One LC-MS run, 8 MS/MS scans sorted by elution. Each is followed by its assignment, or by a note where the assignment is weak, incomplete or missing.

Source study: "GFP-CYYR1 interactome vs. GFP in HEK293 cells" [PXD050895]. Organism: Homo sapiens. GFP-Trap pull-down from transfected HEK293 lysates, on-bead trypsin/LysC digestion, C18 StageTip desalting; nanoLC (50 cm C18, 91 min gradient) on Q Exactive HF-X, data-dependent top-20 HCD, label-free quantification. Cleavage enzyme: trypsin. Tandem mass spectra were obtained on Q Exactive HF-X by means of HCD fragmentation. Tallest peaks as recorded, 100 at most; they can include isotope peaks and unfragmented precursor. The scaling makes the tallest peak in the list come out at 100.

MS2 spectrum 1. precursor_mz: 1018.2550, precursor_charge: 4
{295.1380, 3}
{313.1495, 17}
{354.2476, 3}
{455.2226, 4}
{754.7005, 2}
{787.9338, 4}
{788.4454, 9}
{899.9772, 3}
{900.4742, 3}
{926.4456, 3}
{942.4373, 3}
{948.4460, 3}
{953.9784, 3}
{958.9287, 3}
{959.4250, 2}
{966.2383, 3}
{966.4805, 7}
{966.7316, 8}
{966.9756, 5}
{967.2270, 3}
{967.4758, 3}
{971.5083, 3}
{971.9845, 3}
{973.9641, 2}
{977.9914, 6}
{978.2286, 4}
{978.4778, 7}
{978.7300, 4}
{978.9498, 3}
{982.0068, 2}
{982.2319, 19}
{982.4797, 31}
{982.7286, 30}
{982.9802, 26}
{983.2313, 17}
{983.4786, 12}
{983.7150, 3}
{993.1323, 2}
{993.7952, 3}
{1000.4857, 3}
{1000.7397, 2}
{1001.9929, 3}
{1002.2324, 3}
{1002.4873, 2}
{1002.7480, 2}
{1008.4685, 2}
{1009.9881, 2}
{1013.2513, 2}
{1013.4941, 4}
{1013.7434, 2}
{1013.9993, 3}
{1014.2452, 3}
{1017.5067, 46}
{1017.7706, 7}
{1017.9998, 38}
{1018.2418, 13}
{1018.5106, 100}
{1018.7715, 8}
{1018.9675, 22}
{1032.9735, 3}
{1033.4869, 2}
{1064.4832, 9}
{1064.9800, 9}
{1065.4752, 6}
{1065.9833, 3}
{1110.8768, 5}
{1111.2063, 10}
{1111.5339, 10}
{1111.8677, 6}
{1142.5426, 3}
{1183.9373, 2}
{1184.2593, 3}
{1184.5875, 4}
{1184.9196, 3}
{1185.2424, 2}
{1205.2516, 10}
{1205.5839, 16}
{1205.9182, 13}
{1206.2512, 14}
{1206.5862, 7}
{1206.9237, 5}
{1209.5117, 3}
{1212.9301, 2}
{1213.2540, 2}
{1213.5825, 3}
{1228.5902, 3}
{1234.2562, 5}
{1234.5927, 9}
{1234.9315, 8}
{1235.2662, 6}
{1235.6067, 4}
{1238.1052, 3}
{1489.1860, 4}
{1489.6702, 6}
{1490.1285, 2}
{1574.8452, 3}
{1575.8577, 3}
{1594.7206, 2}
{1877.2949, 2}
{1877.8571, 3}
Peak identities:
ion	m/z
y7	948.4460
y9	1142.5426
y16(2+)	958.9287
y18(2+)	1064.4832
y27(2+)	1489.1860
y27(3+)	993.1323
y30(3+)	1110.8768
y33(3+)	1205.2516
y34(3+)	1234.2562
y36(4+)	982.2319
b5	455.2226
p-H2O(4+)	1013.2513
p-NH3(4+)	1013.4941
y16(2+) M+1	959.4250
y36(4+) M+1	982.4797
y36(4+) M+2	982.7286
y36(4+) M+3	982.9802
p-NH3(4+) M+1	1013.7434
p-NH3(4+) M+2	1013.9993
p-NH3(4+) M+3	1014.2452
y18(2+) M+1	1064.9800
y18(2+) M+2	1065.4752
y18(2+) M+3	1065.9833
y30(3+) M+1	1111.2063
y30(3+) M+2	1111.5339
y30(3+) M+3	1111.8677
y33(3+) M+1	1205.5839
y33(3+) M+2	1205.9182
y33(3+) M+3	1206.2512
y34(3+) M+1	1234.5927
y34(3+) M+2	1234.9315
y34(3+) M+3	1235.2662
Peptide: AAPQSPSVPKKPGPPVLSSDPNMLSNEEAGHHFEQM[Oxidation]LK as its M+2 isotope
Estimated confidence: good, 90%
Also possible: none in contention

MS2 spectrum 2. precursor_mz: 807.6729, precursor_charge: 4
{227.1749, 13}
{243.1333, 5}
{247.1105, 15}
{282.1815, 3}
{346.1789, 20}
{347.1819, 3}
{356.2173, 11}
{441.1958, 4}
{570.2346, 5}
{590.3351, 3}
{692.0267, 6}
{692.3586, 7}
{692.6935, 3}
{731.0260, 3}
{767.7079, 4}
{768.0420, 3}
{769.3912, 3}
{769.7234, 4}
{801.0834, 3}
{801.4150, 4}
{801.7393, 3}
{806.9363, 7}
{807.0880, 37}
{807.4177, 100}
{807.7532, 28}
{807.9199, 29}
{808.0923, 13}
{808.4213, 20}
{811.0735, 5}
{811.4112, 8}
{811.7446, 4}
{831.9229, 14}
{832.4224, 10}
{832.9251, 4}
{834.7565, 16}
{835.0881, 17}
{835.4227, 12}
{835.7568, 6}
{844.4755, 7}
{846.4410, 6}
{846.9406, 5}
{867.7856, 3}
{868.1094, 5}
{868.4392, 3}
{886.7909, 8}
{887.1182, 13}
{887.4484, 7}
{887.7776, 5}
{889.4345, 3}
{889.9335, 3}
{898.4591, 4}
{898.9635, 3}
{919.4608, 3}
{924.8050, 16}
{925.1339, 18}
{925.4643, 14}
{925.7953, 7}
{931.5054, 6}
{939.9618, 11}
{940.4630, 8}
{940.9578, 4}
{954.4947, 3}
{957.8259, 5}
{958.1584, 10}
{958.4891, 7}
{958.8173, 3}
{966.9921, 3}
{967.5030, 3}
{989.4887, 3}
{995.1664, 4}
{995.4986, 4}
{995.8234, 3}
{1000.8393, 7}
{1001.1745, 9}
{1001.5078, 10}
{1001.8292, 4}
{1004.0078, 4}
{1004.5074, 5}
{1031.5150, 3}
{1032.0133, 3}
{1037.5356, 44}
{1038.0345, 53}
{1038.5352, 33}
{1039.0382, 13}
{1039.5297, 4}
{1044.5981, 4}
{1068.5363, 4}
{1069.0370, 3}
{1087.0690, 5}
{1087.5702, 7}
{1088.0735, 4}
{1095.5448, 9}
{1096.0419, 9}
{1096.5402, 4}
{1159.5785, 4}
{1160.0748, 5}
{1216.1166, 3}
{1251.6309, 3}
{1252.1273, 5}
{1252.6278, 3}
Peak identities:
ion	m/z
y17(2+)	898.4591
y18(2+)	966.9921
y19(2+)	1031.5150
y21(2+)	1095.5448
y22(2+)	1159.5785
y23(2+)	1216.1166
y23(3+)	811.0735
y24(2+)	1251.6309
y24(3+)	834.7565
y25(3+)	867.7856
y26(3+)	886.7909
y27(3+)	924.8050
y28(3+)	957.8259
y29(3+)	1000.8393
b2	227.1749
b3	356.2173
p(4+)	807.4177
y23(3+) M+1	811.4112
y23(3+) M+2	811.7446
y24(3+) M+1	835.0881
y24(3+) M+2	835.4227
y24(3+) M+3	835.7568
y26(3+) M+1	887.1182
y26(3+) M+2	887.4484
y26(3+) M+3	887.7776
y17(2+) M+1	898.9635
y27(3+) M+1	925.1339
y27(3+) M+2	925.4643
y27(3+) M+3	925.7953
y28(3+) M+1	958.1584
y28(3+) M+2	958.4891
y28(3+) M+3	958.8173
y29(3+) M+1	1001.1745
y29(3+) M+2	1001.5078
y19(2+) M+1	1032.0133
y21(2+) M+1	1096.0419
y21(2+) M+2	1096.5402
y22(2+) M+1	1160.0748
y24(2+) M+1	1252.1273
y24(2+) M+2	1252.6278
Peptide: LLEVNGVALQGAEHHEAVEALRGAGTAVQMR as its M+1 isotope
Estimated confidence: fair, 70%
Also possible: LLEVN[Deamidated]GVALQGAEHHEAVEALRGAGTAVQMR [speculative, 30%]
The extra dalton could be deamidation or an isotope peak.

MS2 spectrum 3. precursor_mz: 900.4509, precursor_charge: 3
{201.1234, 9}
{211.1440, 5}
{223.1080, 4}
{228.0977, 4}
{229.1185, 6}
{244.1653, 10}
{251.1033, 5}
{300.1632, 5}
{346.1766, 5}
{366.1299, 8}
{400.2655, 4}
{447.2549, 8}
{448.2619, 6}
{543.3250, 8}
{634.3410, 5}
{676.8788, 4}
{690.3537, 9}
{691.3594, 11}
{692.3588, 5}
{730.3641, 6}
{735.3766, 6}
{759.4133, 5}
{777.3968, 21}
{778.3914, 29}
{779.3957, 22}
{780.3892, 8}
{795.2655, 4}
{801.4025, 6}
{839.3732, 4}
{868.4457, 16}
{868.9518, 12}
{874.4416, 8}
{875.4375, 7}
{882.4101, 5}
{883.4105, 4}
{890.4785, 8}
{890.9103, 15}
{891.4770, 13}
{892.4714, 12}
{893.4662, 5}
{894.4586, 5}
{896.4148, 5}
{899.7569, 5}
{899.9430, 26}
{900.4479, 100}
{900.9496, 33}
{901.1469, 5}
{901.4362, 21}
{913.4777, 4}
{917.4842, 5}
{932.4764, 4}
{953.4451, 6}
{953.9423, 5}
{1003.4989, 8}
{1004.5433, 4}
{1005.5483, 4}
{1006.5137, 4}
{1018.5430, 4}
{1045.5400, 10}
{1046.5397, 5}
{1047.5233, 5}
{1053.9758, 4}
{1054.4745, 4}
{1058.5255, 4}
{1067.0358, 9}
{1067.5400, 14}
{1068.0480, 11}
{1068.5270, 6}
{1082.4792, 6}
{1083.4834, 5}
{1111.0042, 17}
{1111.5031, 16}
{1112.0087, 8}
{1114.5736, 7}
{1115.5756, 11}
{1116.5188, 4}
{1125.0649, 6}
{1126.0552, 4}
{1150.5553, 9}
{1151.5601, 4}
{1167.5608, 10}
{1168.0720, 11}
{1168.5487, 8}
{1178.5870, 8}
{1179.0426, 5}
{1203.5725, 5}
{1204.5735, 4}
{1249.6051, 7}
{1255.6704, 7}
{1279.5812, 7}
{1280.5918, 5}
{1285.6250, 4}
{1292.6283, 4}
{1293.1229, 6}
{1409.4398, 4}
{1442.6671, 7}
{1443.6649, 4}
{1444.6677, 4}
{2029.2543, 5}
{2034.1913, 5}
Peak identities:
ion	m/z
y2	244.1653
y6	543.3250
y8	759.4133
y9	874.4416
y10	1003.4989
y11	1150.5553
y12	1279.5812
y13	1442.6671
y14(2+)	778.3914
y19(2+)	1067.0358
y21(2+)	1167.5608
y23(2+)	1292.6283
b2	201.1234
b8	917.4842
b9	1045.5400
b11	1255.6704
y16-NH3(2+)	882.4101
y19-NH3(2+)	1058.5255
b3-H2O	346.1766
y9 M+1	875.4375
b9 M+1	1046.5397
y19(2+) M+1	1067.5400
y19(2+) M+2	1068.0480
y11 M+1	1151.5601
y21(2+) M+1	1168.0720
y12 M+1	1280.5918
y23(2+) M+1	1293.1229
y13 M+1	1443.6649
y13 M+2	1444.6677
Peptide: ISYSNPVRQPLYEFEDCLGGGKPK as its M+2 isotope
Estimated confidence: firm, 99%
Also possible: none in contention

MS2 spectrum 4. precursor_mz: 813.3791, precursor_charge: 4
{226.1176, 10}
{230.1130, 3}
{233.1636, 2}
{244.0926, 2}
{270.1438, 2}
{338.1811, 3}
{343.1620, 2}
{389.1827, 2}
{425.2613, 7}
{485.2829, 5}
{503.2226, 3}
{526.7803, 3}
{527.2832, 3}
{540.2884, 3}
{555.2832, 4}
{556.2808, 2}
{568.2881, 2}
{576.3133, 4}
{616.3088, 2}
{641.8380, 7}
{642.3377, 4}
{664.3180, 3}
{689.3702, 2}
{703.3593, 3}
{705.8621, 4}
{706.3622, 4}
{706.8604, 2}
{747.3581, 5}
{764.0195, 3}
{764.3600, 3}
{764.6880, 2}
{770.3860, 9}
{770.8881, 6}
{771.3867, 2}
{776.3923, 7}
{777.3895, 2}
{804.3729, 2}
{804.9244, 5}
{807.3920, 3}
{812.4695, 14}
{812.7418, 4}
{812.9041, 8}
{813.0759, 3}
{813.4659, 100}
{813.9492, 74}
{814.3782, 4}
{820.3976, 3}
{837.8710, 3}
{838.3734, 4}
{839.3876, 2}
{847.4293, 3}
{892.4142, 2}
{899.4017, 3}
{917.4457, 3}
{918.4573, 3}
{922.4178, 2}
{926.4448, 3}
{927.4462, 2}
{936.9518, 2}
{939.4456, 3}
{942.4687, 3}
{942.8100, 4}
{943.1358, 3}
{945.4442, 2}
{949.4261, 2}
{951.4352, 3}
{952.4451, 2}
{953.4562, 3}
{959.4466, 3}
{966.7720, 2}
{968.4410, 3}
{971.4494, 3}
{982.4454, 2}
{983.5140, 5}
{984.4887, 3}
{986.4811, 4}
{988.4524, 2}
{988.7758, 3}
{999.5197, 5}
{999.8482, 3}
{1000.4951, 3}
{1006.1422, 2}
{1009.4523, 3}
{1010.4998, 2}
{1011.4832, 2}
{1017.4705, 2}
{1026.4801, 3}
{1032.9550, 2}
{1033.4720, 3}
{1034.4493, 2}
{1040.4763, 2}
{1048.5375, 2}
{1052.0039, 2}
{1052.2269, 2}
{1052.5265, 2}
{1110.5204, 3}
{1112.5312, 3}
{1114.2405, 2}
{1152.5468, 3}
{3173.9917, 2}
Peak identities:
ion	m/z
y5	555.2832
y9	926.4448
y11	1110.5204
y14(2+)	747.3581
b11	1112.5312
b13(2+)	641.8380
b18(2+)	820.3976
b9-H2O	807.3920
b13(2+) M+1	642.3377
y9 M+1	927.4462
Peptide: VRGGGPAETTWLGEGGGGDGYYPSGGAWPEPGR as its M+3 isotope
Estimated confidence: good, 90%
Also possible: none in contention

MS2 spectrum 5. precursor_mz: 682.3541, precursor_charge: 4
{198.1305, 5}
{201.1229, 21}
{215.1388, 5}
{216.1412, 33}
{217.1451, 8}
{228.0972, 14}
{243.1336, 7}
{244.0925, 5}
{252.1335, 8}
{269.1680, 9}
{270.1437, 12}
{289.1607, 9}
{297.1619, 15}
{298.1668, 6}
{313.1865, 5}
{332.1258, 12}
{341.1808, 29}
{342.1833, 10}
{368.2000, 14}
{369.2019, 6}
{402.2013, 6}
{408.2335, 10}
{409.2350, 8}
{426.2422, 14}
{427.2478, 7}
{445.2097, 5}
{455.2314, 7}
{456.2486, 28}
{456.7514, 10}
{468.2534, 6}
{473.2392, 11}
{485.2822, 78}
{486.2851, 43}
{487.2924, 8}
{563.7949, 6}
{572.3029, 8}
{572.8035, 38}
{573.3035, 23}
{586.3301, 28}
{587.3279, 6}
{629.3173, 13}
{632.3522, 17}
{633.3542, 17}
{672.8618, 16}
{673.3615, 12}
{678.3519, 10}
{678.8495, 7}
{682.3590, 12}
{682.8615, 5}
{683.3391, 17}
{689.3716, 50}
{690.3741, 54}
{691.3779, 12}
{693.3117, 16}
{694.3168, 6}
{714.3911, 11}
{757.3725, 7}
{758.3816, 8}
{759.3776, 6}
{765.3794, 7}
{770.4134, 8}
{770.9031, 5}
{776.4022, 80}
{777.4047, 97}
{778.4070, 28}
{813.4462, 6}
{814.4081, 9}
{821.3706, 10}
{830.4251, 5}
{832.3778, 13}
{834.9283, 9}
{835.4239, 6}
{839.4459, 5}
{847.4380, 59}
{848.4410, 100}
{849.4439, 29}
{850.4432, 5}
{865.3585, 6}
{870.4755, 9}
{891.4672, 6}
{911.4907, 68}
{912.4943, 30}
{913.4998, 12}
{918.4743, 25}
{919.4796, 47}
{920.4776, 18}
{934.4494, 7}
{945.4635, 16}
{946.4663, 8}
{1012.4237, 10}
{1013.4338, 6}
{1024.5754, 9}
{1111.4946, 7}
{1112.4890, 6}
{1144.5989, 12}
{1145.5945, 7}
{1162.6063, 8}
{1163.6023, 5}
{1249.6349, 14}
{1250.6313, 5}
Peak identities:
ion	m/z
y8	911.4907
y8(2+)	456.2486
y9	1024.5754
y12(2+)	678.3519
y14(2+)	770.4134
y15(2+)	834.9283
y16(2+)	891.4672
y17(3+)	632.3522
b9	832.3778
b10	945.4635
b10(2+)	473.2392
p(4+)	682.3590
y8(2+) M+1	456.7514
y12(2+) M+1	678.8495
y15(2+) M+1	835.4239
y8 M+1	912.4943
y8 M+2	913.4998
b10 M+1	946.4663
Peptide: KDGNASGTTLLEALDCILPPTRPTDK
Estimated confidence: good, 90%
Also possible: none in contention

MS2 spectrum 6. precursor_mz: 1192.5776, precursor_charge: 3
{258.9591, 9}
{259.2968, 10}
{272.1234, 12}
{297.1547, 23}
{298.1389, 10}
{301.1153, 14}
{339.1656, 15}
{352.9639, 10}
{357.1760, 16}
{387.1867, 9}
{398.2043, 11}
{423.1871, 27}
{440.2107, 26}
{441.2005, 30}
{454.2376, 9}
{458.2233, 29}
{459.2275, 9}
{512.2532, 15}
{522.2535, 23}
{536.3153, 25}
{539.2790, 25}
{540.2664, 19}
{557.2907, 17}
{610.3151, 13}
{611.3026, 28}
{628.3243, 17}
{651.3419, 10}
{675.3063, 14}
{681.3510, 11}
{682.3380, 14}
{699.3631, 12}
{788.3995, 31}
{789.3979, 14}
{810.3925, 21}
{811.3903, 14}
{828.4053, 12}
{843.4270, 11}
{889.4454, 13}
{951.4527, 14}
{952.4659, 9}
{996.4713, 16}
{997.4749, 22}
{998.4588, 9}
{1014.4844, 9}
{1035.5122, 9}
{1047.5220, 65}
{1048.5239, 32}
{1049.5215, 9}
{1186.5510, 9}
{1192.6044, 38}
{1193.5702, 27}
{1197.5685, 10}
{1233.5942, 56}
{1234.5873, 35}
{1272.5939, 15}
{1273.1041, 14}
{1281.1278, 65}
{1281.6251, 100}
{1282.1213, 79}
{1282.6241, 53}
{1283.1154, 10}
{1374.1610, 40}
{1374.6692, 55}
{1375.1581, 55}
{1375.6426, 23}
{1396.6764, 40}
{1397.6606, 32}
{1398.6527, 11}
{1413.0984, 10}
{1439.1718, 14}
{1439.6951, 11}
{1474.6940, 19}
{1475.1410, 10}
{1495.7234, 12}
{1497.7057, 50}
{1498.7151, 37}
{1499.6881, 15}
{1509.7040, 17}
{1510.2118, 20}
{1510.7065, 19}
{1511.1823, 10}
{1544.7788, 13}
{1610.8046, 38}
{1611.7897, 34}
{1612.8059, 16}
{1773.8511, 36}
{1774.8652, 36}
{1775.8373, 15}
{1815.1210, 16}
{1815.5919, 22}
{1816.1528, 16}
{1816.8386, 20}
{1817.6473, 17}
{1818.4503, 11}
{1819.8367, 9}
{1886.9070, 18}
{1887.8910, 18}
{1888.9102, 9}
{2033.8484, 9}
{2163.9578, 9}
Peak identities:
ion	m/z
y4	536.3153
y5	651.3419
y6	788.3995
y7	889.4454
y9	1047.5220
y10	1233.5942
y11	1396.6764
y12	1497.7057
y13	1610.8046
y14	1773.8511
y15	1886.9070
y21(2+)	1281.1278
y22(2+)	1374.1610
y25(2+)	1509.7040
b3	357.1760
b4	458.2233
b5	557.2907
b6	628.3243
b7	699.3631
b8	828.4053
b9	1014.4844
y21-NH3(2+)	1272.5939
b3-H2O	339.1656
b4-H2O	440.2107
b4-NH3	441.2005
b5-H2O	539.2790
b5-NH3	540.2664
b6-H2O	610.3151
b6-NH3	611.3026
b7-H2O	681.3510
b7-NH3	682.3380
b8-H2O	810.3925
b9-H2O	996.4713
b26-H2O(2+)	1511.1823
p-NH3(3+)	1186.5510
internal AAE	272.1234
internal PAQ	297.1547
internal DTVA	387.1867
internal PAQT	398.2043
internal PAQTNY	675.3063
b4 M+1	459.2275
y6 M+1	789.3979
b8-H2O M+1	811.3903
b9-H2O M+1	997.4749
y9 M+1	1048.5239
y9 M+2	1049.5215
y10 M+1	1234.5873
y21-NH3(2+) M+1	1273.1041
y21(2+) M+1	1281.6251
y21(2+) M+2	1282.1213
y21(2+) M+3	1282.6241
y22(2+) M+1	1374.6692
y12 M+1	1498.7151
y25(2+) M+1	1510.2118
y25(2+) M+2	1510.7065
y14 M+1	1774.8652
Peptide: QIDTVAAEWPAQTNYLYLTYWGTTHDLTFR as its M+1 isotope
Estimated confidence: good, 85%
Also possible: another sequence or form [speculative, 15%]

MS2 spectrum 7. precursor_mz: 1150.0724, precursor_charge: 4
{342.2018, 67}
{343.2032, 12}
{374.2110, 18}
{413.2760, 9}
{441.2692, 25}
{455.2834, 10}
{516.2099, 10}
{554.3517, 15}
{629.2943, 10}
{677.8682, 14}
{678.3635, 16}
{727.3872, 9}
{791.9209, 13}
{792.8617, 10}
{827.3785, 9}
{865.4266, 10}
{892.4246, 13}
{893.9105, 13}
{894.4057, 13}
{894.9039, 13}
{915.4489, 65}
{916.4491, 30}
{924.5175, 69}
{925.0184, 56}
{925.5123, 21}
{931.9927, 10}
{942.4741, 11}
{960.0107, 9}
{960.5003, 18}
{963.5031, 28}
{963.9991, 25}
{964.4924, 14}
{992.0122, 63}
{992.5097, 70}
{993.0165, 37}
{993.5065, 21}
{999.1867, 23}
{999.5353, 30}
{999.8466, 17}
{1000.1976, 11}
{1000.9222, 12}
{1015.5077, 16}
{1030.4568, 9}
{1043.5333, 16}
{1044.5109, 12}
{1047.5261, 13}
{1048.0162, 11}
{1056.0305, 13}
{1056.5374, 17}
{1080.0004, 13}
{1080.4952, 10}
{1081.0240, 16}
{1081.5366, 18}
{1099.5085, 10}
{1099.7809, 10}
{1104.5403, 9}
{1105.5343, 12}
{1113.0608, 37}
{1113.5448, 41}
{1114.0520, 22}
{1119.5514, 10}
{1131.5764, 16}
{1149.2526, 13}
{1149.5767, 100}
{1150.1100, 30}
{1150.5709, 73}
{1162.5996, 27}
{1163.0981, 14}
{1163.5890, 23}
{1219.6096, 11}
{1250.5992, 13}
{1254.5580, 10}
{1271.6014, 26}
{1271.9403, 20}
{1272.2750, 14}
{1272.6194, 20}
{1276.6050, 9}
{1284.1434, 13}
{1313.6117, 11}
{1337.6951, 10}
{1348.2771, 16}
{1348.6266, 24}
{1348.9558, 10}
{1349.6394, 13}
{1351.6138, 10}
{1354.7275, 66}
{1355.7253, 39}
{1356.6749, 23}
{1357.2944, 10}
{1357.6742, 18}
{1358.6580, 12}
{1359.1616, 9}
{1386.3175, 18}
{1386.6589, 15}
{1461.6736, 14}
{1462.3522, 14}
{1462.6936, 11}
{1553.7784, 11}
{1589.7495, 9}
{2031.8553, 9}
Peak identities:
ion	m/z
y3	374.2110
y8	915.4489
y9	1043.5333
y12	1354.7275
y12(2+)	677.8682
y14(2+)	791.9209
y17(2+)	963.5031
y18(2+)	992.0122
y19(2+)	1056.0305
y20(2+)	1113.0608
y21(2+)	1162.5996
y27(2+)	1553.7784
b3	342.2018
b4	441.2692
b5	554.3517
b18(2+)	1080.0004
y12-NH3	1337.6951
y18-CH4SO(2+)	960.0107
y19-NH3(2+)	1047.5261
y20-NH3(2+)	1104.5403
a4	413.2760
b3 M+1	343.2032
y12(2+) M+1	678.3635
y8 M+1	916.4491
y17(2+) M+1	963.9991
y17(2+) M+2	964.4924
y18(2+) M+1	992.5097
y18(2+) M+2	993.0165
y19(2+) M+1	1056.5374
b18(2+) M+1	1080.4952
y21(2+) M+1	1163.0981
y12 M+1	1355.7253
Peptide: LVEVLDDPNEDHLYMVFELVNQGPVM[Oxidation]EVPTLKPLSEDQAR as its M+2 isotope
Estimated confidence: good, 85%
Also possible: another sequence or form [speculative, 15%]

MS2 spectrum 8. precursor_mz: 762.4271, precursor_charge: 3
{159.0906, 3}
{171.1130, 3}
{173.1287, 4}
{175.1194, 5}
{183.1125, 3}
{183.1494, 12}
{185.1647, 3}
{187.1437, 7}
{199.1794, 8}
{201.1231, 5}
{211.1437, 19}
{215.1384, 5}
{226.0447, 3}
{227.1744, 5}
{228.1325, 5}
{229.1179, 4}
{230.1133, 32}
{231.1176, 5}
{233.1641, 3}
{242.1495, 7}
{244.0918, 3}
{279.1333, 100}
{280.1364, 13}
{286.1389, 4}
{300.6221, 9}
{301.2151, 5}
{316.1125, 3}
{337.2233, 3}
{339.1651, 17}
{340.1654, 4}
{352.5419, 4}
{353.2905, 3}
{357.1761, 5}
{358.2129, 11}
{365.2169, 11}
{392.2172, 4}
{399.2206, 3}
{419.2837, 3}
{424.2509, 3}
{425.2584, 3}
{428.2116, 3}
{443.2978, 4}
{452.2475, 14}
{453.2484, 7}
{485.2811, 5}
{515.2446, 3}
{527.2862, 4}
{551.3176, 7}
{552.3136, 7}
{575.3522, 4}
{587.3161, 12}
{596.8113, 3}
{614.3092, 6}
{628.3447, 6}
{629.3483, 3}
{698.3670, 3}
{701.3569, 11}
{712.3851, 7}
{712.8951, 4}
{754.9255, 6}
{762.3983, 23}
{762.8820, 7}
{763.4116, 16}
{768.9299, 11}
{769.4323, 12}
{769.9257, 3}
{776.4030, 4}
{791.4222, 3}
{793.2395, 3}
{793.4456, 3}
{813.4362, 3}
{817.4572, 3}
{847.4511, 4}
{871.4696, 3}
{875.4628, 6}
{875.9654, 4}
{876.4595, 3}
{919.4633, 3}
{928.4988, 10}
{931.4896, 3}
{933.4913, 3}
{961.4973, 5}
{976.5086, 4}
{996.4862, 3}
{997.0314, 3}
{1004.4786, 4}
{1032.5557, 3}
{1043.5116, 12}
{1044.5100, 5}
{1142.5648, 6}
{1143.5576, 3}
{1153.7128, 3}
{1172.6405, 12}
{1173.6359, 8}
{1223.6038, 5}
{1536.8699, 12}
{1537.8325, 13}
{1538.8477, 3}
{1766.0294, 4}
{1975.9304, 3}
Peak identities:
ion	m/z
y2	279.1333
y3	392.2172
b2	242.1495
b3	357.1761
b4	428.2116
b5	527.2862
b10	976.5086
b12	1172.6405
b15(2+)	712.3851
b16(2+)	768.9299
b17(2+)	817.4572
b3-H2O	339.1651
internal DAV	286.1389
internal PLF	358.2129
internal PPGL	365.2169
internal DAVL	399.2206
internal PPGLPL	575.3522
y2 M+1	280.1364
b3-H2O M+1	340.1654
b16(2+) M+1	769.4323
b12 M+1	1173.6359
Peptide: LQDAVLGAAHPVPPGLPLFLPY
Estimated confidence: firm, 99%
Also possible: none in contention